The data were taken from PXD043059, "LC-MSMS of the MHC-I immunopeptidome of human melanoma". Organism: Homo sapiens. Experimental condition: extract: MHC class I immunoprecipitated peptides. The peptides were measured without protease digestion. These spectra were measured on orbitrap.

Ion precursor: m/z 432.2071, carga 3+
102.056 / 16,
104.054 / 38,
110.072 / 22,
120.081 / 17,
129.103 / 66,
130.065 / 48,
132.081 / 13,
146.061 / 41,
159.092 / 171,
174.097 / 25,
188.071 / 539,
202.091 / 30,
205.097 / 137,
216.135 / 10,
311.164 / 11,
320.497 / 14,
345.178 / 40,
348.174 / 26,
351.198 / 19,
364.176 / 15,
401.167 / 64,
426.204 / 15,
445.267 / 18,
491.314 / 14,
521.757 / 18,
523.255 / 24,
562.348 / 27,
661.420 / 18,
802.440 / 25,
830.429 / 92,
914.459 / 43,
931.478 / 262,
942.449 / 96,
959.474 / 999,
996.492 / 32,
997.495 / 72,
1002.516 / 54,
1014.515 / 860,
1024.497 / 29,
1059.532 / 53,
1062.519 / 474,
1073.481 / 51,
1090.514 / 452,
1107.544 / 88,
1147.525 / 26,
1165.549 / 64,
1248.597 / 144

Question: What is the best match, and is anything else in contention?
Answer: RMKEREEMW
Certainty: 0.99
Close rivals: n/a

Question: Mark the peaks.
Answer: 959.474 (b7), 1062.519 (a8), 1090.514 (b8), 931.478 (a7), 159.092 (imm. W), 205.097 (y1), 942.449 (b7-NH3), 830.429 (b6), 1073.481 (b8-NH3), 104.054 (imm. M), 802.440 (a6), 351.198 (b5²⁺), 102.056 (imm. E), 426.204 (precursor-H2O³⁺)

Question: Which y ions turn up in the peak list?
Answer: y1.

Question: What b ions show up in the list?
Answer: b5, b6, b7 and b8.

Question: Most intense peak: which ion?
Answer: What appears at m/z 959.474 is b7, namely the first 7 residues (RMKEREE), charge 1+.

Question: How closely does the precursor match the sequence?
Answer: The m/z should be 432.2059 in theory, so the error is +2.8 ppm.